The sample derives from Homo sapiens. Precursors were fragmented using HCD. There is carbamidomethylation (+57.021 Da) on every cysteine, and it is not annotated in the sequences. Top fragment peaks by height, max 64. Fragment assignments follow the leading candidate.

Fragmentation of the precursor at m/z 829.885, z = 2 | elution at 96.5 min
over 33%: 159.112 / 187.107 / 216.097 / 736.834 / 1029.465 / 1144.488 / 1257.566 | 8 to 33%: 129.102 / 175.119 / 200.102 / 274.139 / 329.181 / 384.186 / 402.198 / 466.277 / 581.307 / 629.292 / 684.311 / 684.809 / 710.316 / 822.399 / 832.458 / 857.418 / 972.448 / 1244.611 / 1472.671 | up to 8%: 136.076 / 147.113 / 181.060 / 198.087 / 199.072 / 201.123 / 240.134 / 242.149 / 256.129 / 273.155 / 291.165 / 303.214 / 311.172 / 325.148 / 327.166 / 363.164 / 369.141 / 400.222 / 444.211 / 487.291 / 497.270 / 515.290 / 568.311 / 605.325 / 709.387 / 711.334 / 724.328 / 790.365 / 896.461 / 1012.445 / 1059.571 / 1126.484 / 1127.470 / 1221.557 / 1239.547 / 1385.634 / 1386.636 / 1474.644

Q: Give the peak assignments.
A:
y1 +R: 175.119
y2 +K: 303.214
y3 +Y: 466.277
y4 +D: 581.307
y6 +FE: 857.418
y7 +D: 972.448
y8 +G: 1029.465
y9 +D: 1144.488
y10 +I: 1257.566
y10(2+): 629.292
y11 +Q: 1385.634
y12 +S: 1472.671
y12(2+): 736.834
b2 +SV: 187.107
b3 +S: 274.139
b4 +Q: 402.198
b5 +I: 515.290
y8-NH3: 1012.445
y9-H2O: 1126.484
y9-NH3: 1127.470
y10-H2O: 1239.547
y11-H2O(2+): 684.311
y11-NH3(2+): 684.809
b3-H2O: 256.129
b4-H2O: 384.186
b5-H2O: 497.270
a2: 159.112
a5: 487.291
SQ-H2O internal: 198.087
SQ internal: 216.097
QI internal: 242.149
SQI-H2O internal: 311.172
SQI internal: 329.181
SQID internal: 444.211
imm Y: 136.076
y11 iso1: 1386.636

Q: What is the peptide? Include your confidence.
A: {"SVSQIDGDFEDYKR": "99%"}

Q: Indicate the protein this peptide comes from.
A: ATP-binding cassette sub-family F member 1 (ABCF1, Q8NE71), residues 816 to 829.

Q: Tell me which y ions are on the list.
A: y1, y2, y3, y4, y6, y7, y8, y9, y10, y11 and y12.

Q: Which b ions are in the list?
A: b2, b3, b4 and b5.

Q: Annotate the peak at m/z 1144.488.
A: mz=1144.488; ion=y9; description=the last 9 residues (DGDFEDYKR), charge 1+